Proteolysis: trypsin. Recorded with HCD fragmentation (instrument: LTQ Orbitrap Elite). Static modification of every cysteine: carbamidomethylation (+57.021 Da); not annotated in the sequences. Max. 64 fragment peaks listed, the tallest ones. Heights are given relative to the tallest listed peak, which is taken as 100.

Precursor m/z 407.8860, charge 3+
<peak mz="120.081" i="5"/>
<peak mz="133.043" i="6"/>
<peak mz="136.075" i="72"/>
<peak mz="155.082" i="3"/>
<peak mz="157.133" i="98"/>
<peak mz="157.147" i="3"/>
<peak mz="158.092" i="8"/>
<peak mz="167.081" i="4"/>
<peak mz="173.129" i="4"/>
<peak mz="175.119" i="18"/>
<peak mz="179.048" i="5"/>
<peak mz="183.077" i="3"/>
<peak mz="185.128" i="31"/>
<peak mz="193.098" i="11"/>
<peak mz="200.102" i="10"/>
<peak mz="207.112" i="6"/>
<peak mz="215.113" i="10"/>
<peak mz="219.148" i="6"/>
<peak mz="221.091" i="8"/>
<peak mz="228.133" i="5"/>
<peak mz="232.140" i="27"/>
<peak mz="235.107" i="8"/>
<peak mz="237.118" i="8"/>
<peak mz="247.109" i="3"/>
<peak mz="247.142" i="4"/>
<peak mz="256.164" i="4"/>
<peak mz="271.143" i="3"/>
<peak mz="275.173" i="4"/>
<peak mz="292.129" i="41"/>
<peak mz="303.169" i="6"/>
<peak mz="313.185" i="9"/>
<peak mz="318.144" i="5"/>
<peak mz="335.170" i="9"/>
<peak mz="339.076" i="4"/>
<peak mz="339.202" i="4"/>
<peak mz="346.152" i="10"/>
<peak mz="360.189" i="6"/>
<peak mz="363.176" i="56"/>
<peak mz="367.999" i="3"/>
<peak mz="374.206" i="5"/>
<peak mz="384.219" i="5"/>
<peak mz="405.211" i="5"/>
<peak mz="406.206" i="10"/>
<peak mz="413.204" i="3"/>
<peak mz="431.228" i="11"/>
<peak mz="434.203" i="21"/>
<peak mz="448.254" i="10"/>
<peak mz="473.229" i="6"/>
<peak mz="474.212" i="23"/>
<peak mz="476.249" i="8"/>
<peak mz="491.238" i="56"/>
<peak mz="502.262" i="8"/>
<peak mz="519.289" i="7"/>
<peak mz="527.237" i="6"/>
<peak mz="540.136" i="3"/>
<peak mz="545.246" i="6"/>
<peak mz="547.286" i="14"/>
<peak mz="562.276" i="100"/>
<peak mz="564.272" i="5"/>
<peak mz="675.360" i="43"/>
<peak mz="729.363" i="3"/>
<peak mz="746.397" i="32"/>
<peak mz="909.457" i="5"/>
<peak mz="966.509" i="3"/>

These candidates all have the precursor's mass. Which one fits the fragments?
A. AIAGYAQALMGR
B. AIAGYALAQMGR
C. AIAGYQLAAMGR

The peptide is AIAGYALAQMGR (B). Matching the b and y ions to the spectrum gives 11 for A, 13 for B and 9 for C.

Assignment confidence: 0.99
Matched peaks: 562.28 (y5); 157.13 (a2); 136.08 (immonium Y); 363.18 (y3); 491.24 (y4); 675.36 (y6); 292.13 (int. AGY); 746.40 (y7); 185.13 (b2); 232.14 (y2); 474.21 (y4-NH3); 175.12 (y1); 547.29 (b6); 193.10 (int. GY-CO); 448.25 (a5); 215.11 (y2-NH3); 200.10 (int. AQ); 346.15 (y3-NH3); 313.19 (b4); 221.09 (int. GY); 476.25 (b5); 158.09 (y1-NH3); 235.11 (int. YA); 519.29 (a6); 545.25 (y5-NH3); 207.11 (int. YA-CO); 473.23 (y4-H2O); 909.46 (y8); 405.21 (int. IAGY); 256.16 (b3); 729.36 (y7-NH3)